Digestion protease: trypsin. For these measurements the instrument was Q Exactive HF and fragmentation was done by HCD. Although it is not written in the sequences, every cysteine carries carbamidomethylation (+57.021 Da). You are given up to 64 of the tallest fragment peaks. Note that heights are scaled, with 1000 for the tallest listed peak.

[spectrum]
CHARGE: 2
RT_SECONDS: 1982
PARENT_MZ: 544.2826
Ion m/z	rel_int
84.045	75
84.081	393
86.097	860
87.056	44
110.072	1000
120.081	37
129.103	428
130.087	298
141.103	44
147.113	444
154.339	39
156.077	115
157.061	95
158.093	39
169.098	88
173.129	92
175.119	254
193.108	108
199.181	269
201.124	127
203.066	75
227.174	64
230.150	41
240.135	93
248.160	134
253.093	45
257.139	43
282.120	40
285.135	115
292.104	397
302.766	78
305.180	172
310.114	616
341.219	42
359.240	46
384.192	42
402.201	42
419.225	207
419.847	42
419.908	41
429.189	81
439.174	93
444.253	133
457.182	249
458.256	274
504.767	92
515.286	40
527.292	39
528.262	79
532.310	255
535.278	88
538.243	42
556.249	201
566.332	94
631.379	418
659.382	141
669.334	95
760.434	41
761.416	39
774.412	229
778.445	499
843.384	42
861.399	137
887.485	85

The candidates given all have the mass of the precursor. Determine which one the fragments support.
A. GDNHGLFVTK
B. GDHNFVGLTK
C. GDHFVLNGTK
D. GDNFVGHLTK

(C)
A count of matched b and y ions gives 3 for A, 5 for B, 12 for C and 3 for D.

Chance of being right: 99%
Fragment ions:
- immonium H, 110.072
- immonium L/I, 86.097
- b3, 310.114
- y7, 778.445
- y1, 147.113
- y1-H2O, 129.103
- y6, 631.379
- b3-H2O, 292.104
- immonium K-NH3, 84.081
- y1-NH3, 130.087
- y8 2+, 458.256
- y5, 532.310
- b4, 457.182
- y4, 419.225
- b5, 556.249
- y3, 305.180
- y2, 248.160
- internal HF, 285.135
- b6, 669.334
- b4-H2O, 439.174
- prec-H2O 2+, 535.278
- a4, 429.189
- internal DH, 253.093
- immonium N, 87.056
- internal HF-CO, 257.139
- y4-NH3, 402.201
- b5-H2O, 538.243
- y2-H2O, 230.150
- y7-H2O, 760.434
- y5-NH3, 515.286
- a3, 282.120
- y7-NH3, 761.416
- immonium F, 120.081